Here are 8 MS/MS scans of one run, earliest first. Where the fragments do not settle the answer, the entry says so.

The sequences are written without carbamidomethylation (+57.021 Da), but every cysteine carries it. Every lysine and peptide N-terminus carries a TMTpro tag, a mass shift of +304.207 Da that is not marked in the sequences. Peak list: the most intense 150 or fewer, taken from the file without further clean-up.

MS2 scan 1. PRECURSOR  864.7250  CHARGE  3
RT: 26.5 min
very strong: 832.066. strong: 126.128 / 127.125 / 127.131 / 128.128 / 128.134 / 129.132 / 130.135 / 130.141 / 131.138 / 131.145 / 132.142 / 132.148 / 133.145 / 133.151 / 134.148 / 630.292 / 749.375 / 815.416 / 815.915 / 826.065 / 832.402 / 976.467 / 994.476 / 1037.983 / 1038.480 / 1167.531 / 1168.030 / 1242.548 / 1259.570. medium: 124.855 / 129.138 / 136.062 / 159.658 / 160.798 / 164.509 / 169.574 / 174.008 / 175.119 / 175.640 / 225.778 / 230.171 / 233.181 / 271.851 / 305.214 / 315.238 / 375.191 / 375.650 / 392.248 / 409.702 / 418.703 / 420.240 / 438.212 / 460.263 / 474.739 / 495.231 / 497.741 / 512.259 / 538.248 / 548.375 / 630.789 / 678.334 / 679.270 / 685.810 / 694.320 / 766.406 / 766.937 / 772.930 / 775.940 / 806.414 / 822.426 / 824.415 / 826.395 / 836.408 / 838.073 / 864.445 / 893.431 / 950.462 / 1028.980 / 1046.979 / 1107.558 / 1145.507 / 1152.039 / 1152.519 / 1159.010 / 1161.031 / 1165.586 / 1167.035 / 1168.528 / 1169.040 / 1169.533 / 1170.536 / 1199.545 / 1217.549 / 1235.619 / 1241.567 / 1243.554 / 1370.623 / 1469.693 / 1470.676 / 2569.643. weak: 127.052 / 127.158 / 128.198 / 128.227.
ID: DGSGGASGTLQPSSGGGSSNS[Phospho]RER (prob. 0.30) or DGSGGASGTLQPSSGGGSS[Phospho]NSRER (prob. 0.20) or DGSGGASGTLQPSSGGGS[Phospho]SNSRER (prob. 0.20) or DGSGGASGTLQPSS[Phospho]GGGSSNSRER (prob. 0.15) or other (prob. 0.15)
These differ only in where the modification sits.
Fragment assignments, taking the likeliest candidate: 832.066 is parent-H3PO4^3, 132.142 is tag reporter, 131.145 is tag reporter, 134.148 is tag reporter, 832.402 is parent-H3PO4^3 isotope, 132.148 is tag reporter, 630.292 is y(13)-H3PO4^2, 1037.983 is y(23)-H3PO4^2, 133.151 is tag reporter, 133.145 is tag reporter, 126.128 is tag reporter, 1259.570 is y(13)-H3PO4, 749.375 is b(6), 127.131 is tag reporter, 127.125 is tag reporter, 131.138 is tag reporter, 1038.480 is y(23)-H3PO4^2 isotope, 129.132 is tag reporter, 130.141 is tag reporter, 128.128 is tag reporter, 994.476 is b(9), 976.467 is b(9)-H2O, 130.135 is tag reporter, 128.134 is tag reporter, 175.119 is y(1), 893.431 is b(8), 129.138 is tag reporter, 1107.558 is b(10), 836.408 is b(7), 420.240 is b(1), 1235.619 is b(11), 538.248 is y(11)-H3PO4^2, 305.214 is whole tag, 678.334 is b(5), 694.320 is y(14)-H3PO4^2, 630.789 is y(13)-H3PO4^2 isotope, 679.270 is y(13)^2, 392.248 is a(1), 460.263 is y(3)

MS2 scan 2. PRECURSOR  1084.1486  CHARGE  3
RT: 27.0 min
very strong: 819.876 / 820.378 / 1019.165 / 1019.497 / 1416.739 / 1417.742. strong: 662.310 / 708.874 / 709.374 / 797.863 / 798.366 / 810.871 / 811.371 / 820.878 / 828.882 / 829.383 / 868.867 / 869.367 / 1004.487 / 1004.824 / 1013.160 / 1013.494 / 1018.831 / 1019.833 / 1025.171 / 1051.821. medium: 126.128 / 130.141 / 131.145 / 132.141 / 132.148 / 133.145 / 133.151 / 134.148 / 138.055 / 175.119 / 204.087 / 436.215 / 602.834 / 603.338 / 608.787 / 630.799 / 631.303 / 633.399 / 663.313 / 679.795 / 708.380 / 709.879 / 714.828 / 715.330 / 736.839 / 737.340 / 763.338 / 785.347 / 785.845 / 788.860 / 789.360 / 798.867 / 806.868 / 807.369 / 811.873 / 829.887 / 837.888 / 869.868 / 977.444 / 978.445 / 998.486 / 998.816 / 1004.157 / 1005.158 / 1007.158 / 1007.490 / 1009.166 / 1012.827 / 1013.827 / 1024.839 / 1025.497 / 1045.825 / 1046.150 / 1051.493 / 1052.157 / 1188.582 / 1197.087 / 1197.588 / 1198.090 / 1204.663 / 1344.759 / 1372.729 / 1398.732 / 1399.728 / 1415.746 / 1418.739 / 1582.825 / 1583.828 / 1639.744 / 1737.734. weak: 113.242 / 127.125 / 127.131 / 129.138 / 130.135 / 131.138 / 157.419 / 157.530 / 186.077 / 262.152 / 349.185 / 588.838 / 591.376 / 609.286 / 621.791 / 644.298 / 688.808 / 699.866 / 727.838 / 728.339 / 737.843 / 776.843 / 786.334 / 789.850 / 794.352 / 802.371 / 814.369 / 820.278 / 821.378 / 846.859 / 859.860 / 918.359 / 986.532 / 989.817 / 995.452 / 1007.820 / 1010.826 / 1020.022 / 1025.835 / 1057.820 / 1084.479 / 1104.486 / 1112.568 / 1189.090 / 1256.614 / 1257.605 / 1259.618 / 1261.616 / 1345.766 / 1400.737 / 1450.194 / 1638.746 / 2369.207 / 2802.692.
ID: ATRPASTSQPDPS[Phospho]PDRSANTS[Phospho]PESSSR (prob. 0.85) or other (prob. 0.15)
Fragment assignments: 1416.739 is b(11), 1417.742 is b(11) isotope, 662.310 is y(6), 708.874 is b(11)^2, 709.374 is b(11)^2 isotope, 869.367 is y(16)-H3PO4^2 isotope, 1051.821 is parent-H3PO4^3 isotope, 868.867 is y(16)-H3PO4^2, 736.839 is y(14)-H3PO4^2, 436.215 is y(4), 630.799 is y(12)-H3PO4^2, 1418.739 is b(11) 2nd isotope, 663.313 is y(6) isotope, 737.340 is y(14)-H3PO4^2 isotope, 131.145 is tag reporter, 133.151 is tag reporter, 1399.728 is b(11)-NH3, 132.148 is tag reporter, 1051.493 is parent-H3PO4^3, 1398.732 is b(11)-H2O, 633.399 is b(3), 1052.157 is parent-H3PO4^3 2nd isotope, 1583.828 is b(13)-H3PO4 isotope, 175.119 is y(1), 132.141 is tag reporter, 631.303 is y(12)-H3PO4^2 isotope, 134.148 is tag reporter, 602.834 is b(9)^2, 133.145 is tag reporter, 130.141 is tag reporter, 126.128 is tag reporter, 709.879 is b(11)^2 2nd isotope, 679.795 is y(12)^2, 1204.663 is b(9), 603.338 is b(9)^2 isotope, 869.868 is y(16)-H3PO4^2 2nd isotope, 1582.825 is b(13)-H3PO4, 130.135 is tag reporter, 262.152 is y(2), 1104.486 is y(11)-H3PO4, 127.125 is tag reporter, 699.866 is b(11)-H2O^2, 131.138 is tag reporter, 737.843 is y(14)-H3PO4^2 2nd isotope, 1400.737 is b(11)-NH3 isotope, 129.138 is tag reporter, 644.298 is y(6)-H2O, 349.185 is y(3), 127.131 is tag reporter

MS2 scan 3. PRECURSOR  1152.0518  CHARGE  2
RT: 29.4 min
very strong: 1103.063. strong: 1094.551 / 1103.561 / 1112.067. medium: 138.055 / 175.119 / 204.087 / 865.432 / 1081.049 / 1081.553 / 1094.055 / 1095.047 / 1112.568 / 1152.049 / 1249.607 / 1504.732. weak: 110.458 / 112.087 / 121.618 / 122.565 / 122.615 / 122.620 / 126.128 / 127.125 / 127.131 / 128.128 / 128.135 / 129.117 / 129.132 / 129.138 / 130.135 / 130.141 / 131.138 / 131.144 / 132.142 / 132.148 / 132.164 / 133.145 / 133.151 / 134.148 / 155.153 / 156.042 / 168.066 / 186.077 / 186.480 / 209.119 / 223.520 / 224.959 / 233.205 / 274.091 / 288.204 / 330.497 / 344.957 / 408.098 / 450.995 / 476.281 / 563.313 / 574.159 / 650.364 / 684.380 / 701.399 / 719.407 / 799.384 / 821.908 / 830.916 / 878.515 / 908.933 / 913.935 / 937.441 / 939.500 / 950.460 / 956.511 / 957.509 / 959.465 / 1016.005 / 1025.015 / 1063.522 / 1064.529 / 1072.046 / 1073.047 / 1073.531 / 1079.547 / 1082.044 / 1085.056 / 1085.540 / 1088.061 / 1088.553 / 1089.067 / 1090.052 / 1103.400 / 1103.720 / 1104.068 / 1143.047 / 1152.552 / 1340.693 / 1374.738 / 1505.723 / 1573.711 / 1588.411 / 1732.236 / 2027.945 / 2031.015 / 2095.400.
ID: GNS[Phospho]RPGTPSAEGGSTSSTLR (prob. 0.90)
Fragment assignments: 1103.063 is parent-H3PO4^2, 1103.561 is parent-H3PO4^2 isotope, 865.432 is y(9), 1504.732 is y(16), 1249.607 is y(13), 1152.049 is parent^2, 175.119 is y(1), 131.144 is tag reporter, 133.145 is tag reporter, 133.151 is tag reporter, 132.148 is tag reporter, 134.148 is tag reporter, 127.131 is tag reporter, 132.142 is tag reporter, 701.399 is b(4)-H3PO4, 130.141 is tag reporter, 476.281 is b(2), 130.135 is tag reporter, 131.138 is tag reporter, 127.125 is tag reporter, 1152.552 is parent^2 isotope, 959.465 is b(18)-H3PO4^2, 830.916 is y(17)^2, 126.128 is tag reporter, 1505.723 is y(16) isotope, 1340.693 is b(11)-H3PO4, 128.135 is tag reporter, 956.511 is b(7)-H3PO4, 799.384 is b(4), 908.933 is b(17)-H3PO4^2, 1016.005 is b(19)-H3PO4^2, 1104.068 is parent-H3PO4^2 2nd isotope, 128.128 is tag reporter, 563.313 is y(5), 129.132 is tag reporter, 2031.015 is b(19)-H3PO4, 1143.047 is parent-H2O^2, 112.087 is R-NH3 immonium, 288.204 is y(2), 129.138 is tag reporter, 821.908 is b(15)-H3PO4^2

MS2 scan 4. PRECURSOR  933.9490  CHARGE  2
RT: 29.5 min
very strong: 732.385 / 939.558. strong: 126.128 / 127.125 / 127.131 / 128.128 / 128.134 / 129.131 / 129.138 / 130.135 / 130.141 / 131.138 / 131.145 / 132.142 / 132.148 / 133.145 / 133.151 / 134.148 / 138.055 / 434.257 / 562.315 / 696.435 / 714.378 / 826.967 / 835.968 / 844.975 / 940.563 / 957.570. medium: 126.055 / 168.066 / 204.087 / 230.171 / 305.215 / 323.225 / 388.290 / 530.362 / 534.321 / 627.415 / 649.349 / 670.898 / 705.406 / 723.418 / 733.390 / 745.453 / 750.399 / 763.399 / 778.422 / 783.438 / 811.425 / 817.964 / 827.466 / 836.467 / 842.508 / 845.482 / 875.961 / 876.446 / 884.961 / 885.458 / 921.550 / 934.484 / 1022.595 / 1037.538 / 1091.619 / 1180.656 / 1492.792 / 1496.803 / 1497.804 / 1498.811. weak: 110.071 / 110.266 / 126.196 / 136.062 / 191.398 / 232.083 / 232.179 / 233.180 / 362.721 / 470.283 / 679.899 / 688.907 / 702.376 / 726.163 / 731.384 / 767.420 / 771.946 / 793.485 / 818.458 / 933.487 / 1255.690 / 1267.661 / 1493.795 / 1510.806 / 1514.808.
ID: EQST[Phospho]PPKS[Phospho]PQ (prob. 0.99)
Fragment assignments: 732.385 is b(4)-H3PO4, 939.558 is y(6)-H3PO4, 134.148 is tag reporter, 133.145 is tag reporter, 131.145 is tag reporter, 132.148 is tag reporter, 126.128 is tag reporter, 130.141 is tag reporter, 132.142 is tag reporter, 129.138 is tag reporter, 133.151 is tag reporter, 128.128 is tag reporter, 131.138 is tag reporter, 129.131 is tag reporter, 127.131 is tag reporter, 128.134 is tag reporter, 130.135 is tag reporter, 127.125 is tag reporter, 562.315 is b(2), 434.257 is b(1), 940.563 is y(6)-H3PO4 isotope, 305.215 is whole tag, 1037.538 is y(6), 763.399 is b(8)-H3PO4^2, 530.362 is int(PK), 842.508 is y(5)-H3PO4, 649.349 is b(3), 733.390 is b(4)-H3PO4 isotope, 745.453 is y(4)-H3PO4, 884.961 is parent-H3PO4^2, 627.415 is int(PPK), 885.458 is parent-H3PO4^2 isotope, 534.321 is a(2), 679.899 is b(7)-H3PO4^2, 470.283 is y(6)-H3PO4^2

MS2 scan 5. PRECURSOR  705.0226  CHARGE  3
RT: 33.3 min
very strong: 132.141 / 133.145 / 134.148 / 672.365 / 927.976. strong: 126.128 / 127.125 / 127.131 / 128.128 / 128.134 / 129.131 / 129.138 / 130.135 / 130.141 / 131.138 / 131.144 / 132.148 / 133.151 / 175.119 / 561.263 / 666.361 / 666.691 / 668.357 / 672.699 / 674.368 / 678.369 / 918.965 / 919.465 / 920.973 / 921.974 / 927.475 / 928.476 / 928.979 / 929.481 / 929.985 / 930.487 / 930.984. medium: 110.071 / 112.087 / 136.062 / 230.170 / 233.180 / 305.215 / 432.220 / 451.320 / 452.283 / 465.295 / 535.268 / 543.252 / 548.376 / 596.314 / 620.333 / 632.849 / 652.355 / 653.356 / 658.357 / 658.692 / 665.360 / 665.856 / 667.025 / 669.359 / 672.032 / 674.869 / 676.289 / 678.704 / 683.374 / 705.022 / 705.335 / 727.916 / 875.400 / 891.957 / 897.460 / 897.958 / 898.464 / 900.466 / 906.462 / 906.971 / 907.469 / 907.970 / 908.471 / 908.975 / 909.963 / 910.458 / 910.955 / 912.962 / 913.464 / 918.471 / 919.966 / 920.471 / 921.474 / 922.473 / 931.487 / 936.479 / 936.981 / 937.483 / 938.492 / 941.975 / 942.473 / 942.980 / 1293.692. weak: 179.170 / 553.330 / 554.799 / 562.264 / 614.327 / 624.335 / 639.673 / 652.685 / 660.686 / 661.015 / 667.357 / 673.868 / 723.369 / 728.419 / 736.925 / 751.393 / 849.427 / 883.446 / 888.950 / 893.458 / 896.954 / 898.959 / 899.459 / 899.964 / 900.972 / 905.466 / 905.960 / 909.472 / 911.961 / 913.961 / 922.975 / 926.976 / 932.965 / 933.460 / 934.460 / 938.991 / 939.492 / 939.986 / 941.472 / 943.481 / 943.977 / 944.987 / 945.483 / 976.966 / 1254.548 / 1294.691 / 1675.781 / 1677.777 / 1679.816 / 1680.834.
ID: FTDT[Phospho]RKDEQER (prob. 0.99)
Fragment assignments: 672.365 is parent-H3PO4^3, 134.148 is tag reporter, 133.145 is tag reporter, 132.141 is tag reporter, 130.141 is tag reporter, 126.128 is tag reporter, 131.138 is tag reporter, 674.368 is y(8)-H3PO4^2, 672.699 is parent-H3PO4^3 isotope, 132.148 is tag reporter, 127.125 is tag reporter, 133.151 is tag reporter, 131.144 is tag reporter, 128.134 is tag reporter, 561.263 is y(4), 127.131 is tag reporter, 129.131 is tag reporter, 128.128 is tag reporter, 175.119 is y(1), 668.357 is b(3), 129.138 is tag reporter, 130.135 is tag reporter, 674.869 is y(8)-H3PO4^2 isotope, 632.849 is y(7)^2, 432.220 is y(3), 543.252 is y(4)-H2O, 727.916 is b(7)-H3PO4^2, 112.087 is R-NH3 immonium, 305.215 is whole tag, 452.283 is b(1), 705.022 is parent^3, 669.359 is b(3) isotope, 676.289 is y(5), 751.393 is b(4)-H3PO4, 562.264 is y(4) isotope, 728.419 is b(7)-H3PO4^2 isotope, 554.799 is y(6)^2, 553.330 is b(2), 624.335 is y(7)-NH3^2

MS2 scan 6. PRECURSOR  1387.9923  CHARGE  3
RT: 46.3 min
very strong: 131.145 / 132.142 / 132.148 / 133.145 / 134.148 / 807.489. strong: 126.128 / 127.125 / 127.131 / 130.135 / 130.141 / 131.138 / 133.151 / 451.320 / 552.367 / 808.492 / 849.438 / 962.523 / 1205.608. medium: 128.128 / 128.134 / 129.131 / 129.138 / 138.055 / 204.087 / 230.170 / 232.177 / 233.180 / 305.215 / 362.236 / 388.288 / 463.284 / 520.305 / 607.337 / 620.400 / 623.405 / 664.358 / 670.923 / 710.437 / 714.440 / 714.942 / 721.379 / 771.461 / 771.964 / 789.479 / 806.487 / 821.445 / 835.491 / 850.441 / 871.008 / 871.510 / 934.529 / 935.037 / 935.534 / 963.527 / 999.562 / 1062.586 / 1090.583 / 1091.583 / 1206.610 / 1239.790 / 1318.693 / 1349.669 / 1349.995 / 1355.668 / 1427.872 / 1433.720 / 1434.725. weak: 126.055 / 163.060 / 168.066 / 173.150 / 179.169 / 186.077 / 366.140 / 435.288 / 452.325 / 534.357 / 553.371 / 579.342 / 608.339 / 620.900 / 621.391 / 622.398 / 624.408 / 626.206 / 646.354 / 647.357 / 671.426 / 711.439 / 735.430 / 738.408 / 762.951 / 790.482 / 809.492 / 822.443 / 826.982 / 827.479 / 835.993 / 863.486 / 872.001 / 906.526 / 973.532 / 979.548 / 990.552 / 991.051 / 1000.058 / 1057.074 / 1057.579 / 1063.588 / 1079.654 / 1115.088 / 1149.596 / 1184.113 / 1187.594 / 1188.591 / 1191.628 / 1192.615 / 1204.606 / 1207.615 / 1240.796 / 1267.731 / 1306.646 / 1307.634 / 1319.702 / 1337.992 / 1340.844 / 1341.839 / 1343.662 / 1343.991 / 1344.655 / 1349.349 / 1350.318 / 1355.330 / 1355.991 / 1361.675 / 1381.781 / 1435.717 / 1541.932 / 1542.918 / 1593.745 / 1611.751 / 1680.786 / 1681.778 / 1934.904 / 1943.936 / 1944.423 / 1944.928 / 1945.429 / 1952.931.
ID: GTGSGGQLQDLDCSSS[Phospho]DDEGAAQNSTKPSATK (prob. 0.55) or GTGSGGQLQDLDCSS[Phospho]SDDEGAAQNSTKPSATK (prob. 0.40)
These differ only in where the modification sits.
Fragment assignments, taking the likeliest candidate: 807.489 is y(5), 132.142 is tag reporter, 133.145 is tag reporter, 131.145 is tag reporter, 134.148 is tag reporter, 132.148 is tag reporter, 133.151 is tag reporter, 130.141 is tag reporter, 127.125 is tag reporter, 131.138 is tag reporter, 126.128 is tag reporter, 849.438 is b(7), 808.492 is y(5) isotope, 1205.608 is b(10), 451.320 is y(1), 962.523 is b(8), 127.131 is tag reporter, 552.367 is y(2), 130.135 is tag reporter, 128.134 is tag reporter, 305.215 is whole tag, 129.131 is tag reporter, 1090.583 is b(9), 1433.720 is b(12), 129.138 is tag reporter, 623.405 is y(3), 771.461 is y(9)^2, 128.128 is tag reporter, 1206.610 is b(10) isotope, 607.337 is b(4), 620.400 is y(6)^2, 721.379 is b(6), 850.441 is b(7) isotope, 1434.725 is b(12) isotope, 871.008 is y(11)^2, 463.284 is b(2), 362.236 is b(1), 714.440 is y(8)^2, 1239.790 is y(6), 664.358 is b(5), 934.529 is a(8), 789.479 is y(5)-H2O, 1318.693 is b(11), 710.437 is y(4), 999.562 is y(14)^2, 871.510 is y(11)^2 isotope, 963.527 is b(8) isotope, 1062.586 is a(9), 935.534 is a(8) isotope, 835.491 is y(10)^2, 1355.668 is parent-H3PO4^3 isotope, 821.445 is a(7), 520.305 is b(3), 1091.583 is b(9) isotope, 670.923 is y(7)^2, 1427.872 is y(8), 771.964 is y(9)^2 isotope, 714.942 is y(8)^2 isotope, 620.900 is y(6)^2 isotope, 835.993 is y(10)^2 isotope, 1000.058 is y(14)^2 isotope, 1057.074 is y(15)^2, 1057.579 is y(15)^2 isotope, 1319.702 is b(11) isotope, 826.982 is y(10)-NH3^2, 906.526 is y(12)^2, 1340.844 is y(7), 1680.786 is b(14), 579.342 is a(4), 553.371 is y(2) isotope, 1240.796 is y(6) isotope, 809.492 is y(5) 2nd isotope, 735.430 is int(NSTK), 990.552 is y(14)-H2O^2, 534.357 is y(2)-H2O, 646.354 is b(5)-H2O, 452.325 is y(1) isotope, 991.051 is y(14)-H2O^2 isotope, 1593.745 is b(13), 1192.615 is y(18)-H3PO4^2, 1355.991 is parent-H3PO4^3 2nd isotope, 621.391 is int(STK), 671.426 is y(7)^2 isotope, 1187.594 is b(10)-H2O, 435.288 is a(2), 1681.778 is b(14) isotope, 624.408 is y(3) isotope, 822.443 is a(7) isotope, 1188.591 is b(10)-H2O isotope, 790.482 is y(5)-H2O isotope, 1435.717 is b(12) 2nd isotope, 1341.839 is y(7) isotope, 1063.588 is a(9) isotope, 711.439 is y(4) isotope, 762.951 is y(9)-NH3^2, 1207.615 is b(10) 2nd isotope, 608.339 is b(4) isotope, 622.398 is int(STK) isotope, 1355.330 is parent-H3PO4^3, 827.479 is y(10)-NH3^2 isotope

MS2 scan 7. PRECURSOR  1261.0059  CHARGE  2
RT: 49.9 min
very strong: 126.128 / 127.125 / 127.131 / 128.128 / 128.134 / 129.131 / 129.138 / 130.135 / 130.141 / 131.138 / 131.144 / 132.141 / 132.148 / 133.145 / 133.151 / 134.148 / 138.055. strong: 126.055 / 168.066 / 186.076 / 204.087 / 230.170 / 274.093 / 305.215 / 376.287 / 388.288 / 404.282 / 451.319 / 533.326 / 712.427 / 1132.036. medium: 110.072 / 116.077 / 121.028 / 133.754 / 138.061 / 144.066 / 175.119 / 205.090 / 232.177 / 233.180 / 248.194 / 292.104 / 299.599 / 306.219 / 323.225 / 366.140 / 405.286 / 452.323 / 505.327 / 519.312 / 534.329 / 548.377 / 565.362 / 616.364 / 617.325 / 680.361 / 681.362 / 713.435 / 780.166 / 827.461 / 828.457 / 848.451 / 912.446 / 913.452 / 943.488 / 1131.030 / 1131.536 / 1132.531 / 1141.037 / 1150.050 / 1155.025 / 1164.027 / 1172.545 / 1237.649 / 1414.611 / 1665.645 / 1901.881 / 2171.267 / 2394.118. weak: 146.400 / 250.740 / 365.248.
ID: VEM[Oxidation]YS[Phospho]GS[Phospho]DDDDDFNK (prob. 0.90)
Fragment assignments: 130.135 is tag reporter, 128.128 is tag reporter, 132.141 is tag reporter, 128.134 is tag reporter, 131.144 is tag reporter, 131.138 is tag reporter, 129.131 is tag reporter, 130.141 is tag reporter, 127.125 is tag reporter, 127.131 is tag reporter, 129.138 is tag reporter, 134.148 is tag reporter, 133.151 is tag reporter, 133.145 is tag reporter, 132.148 is tag reporter, 126.128 is tag reporter, 305.215 is whole tag, 404.282 is b(1), 451.319 is y(1), 533.326 is b(2), 376.287 is a(1), 712.427 is y(3), 534.329 is b(2) isotope, 452.323 is y(1) isotope, 565.362 is y(2), 405.286 is b(1) isotope, 1172.545 is y(7), 713.435 is y(3) isotope, 616.364 is b(3)-CH4SO, 827.461 is y(4), 680.361 is b(3), 913.452 is b(5)-H3PO4 isotope, 505.327 is a(2), 681.362 is b(3) isotope, 306.219 is whole tag isotope, 912.446 is b(5)-H3PO4

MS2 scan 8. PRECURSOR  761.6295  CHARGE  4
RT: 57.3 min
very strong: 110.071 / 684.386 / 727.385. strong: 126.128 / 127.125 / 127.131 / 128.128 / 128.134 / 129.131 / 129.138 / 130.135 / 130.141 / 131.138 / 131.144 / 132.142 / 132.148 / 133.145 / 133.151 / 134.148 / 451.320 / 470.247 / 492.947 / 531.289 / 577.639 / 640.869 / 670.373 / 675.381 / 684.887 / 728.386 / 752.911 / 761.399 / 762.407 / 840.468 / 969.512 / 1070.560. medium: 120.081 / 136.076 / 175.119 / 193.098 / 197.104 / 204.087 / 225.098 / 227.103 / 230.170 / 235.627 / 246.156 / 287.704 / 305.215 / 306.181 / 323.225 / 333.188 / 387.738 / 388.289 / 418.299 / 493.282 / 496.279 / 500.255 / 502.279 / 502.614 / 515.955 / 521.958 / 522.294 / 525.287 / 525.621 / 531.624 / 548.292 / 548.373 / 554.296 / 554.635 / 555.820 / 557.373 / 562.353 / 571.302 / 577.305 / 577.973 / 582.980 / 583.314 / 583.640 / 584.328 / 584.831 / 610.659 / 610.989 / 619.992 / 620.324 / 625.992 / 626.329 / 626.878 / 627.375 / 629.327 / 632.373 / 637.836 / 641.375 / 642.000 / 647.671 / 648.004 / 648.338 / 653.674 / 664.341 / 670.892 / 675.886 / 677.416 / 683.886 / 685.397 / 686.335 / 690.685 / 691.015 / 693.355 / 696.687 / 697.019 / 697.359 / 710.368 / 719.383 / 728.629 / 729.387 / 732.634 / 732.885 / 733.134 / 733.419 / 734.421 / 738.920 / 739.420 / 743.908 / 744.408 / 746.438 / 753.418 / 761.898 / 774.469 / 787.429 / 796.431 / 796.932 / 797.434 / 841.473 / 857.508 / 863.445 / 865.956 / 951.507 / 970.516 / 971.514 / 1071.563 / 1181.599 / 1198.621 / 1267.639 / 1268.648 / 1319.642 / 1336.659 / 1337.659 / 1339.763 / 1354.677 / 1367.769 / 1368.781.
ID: LRPYFEGLSHSSS[Phospho]QTEIGSIHSAR (prob. 0.50) or LRPYFEGLSHSS[Phospho]SQTEIGSIHSAR (prob. 0.40)
These differ only in where the modification sits.
Fragment assignments, taking the likeliest candidate: 110.071 is H immonium, 727.385 is y(7), 684.386 is b(9)^2, 840.468 is y(8), 132.142 is tag reporter, 684.887 is b(9)^2 isotope, 130.141 is tag reporter, 131.138 is tag reporter, 133.145 is tag reporter, 129.138 is tag reporter, 128.134 is tag reporter, 130.135 is tag reporter, 126.128 is tag reporter, 969.512 is y(9), 132.148 is tag reporter, 728.386 is y(7) isotope, 134.148 is tag reporter, 133.151 is tag reporter, 128.128 is tag reporter, 127.125 is tag reporter, 127.131 is tag reporter, 129.131 is tag reporter, 640.869 is b(8)^2, 131.144 is tag reporter, 1070.560 is y(10), 531.289 is b(11)^3, 675.381 is b(9)-H2O^2, 470.247 is y(4), 752.911 is b(10)^2, 796.932 is b(11)^2 isotope, 841.473 is y(8) isotope, 796.431 is b(11)^2, 502.279 is b(10)^3, 531.624 is b(11)^3 isotope, 753.418 is b(10)^2 isotope, 175.119 is y(1), 584.328 is b(7)^2, 970.516 is y(9) isotope, 333.188 is y(3), 305.215 is whole tag, 641.375 is b(8)^2 isotope, 502.614 is b(10)^3 isotope, 1071.563 is y(10) isotope, 225.098 is int(SH), 1367.769 is b(9), 675.886 is b(9)-H2O^2 isotope, 120.081 is F immonium, 1368.781 is b(9) isotope, 418.299 is b(1), 787.429 is b(11)-H2O^2, 584.831 is b(7)^2 isotope, 743.908 is b(10)-H2O^2, 744.408 is b(10)-H2O^2 isotope, 246.156 is y(2), 136.076 is Y immonium, 1267.639 is y(12)-H3PO4, 287.704 is b(2)^2, 1181.599 is y(11)-NH3, 729.387 is y(7) 2nd isotope, 797.434 is b(11)^2 2nd isotope, 1339.763 is a(9), 971.514 is y(9) 2nd isotope, 235.627 is y(4)^2, 555.820 is b(6)^2, 951.507 is y(9)-H2O, 1268.648 is y(12)-H3PO4 isotope, 557.373 is b(2)-NH3, 1198.621 is y(11), 1354.677 is y(13)-H3PO4, 197.104 is int(SH-CO)

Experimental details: Source organism: Homo sapiens. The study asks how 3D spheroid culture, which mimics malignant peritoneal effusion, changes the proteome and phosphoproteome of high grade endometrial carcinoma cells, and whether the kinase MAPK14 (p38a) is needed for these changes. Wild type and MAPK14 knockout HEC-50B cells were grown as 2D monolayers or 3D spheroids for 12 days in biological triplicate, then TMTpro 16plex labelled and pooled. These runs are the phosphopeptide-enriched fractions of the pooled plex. Sample conditions: strain: HEC-50B; material: cells; time: 12 days culture; extract: phosphopeptides (Fe-NTA enrichment); mixed conditions: wild type and MAPK14 knockout, 2D monolayer and 3D spheroid; fraction: 4. Peptides were generated by digestion with trypsin. Mass spectrometer Orbitrap Exploris 480, fragmentation HCD.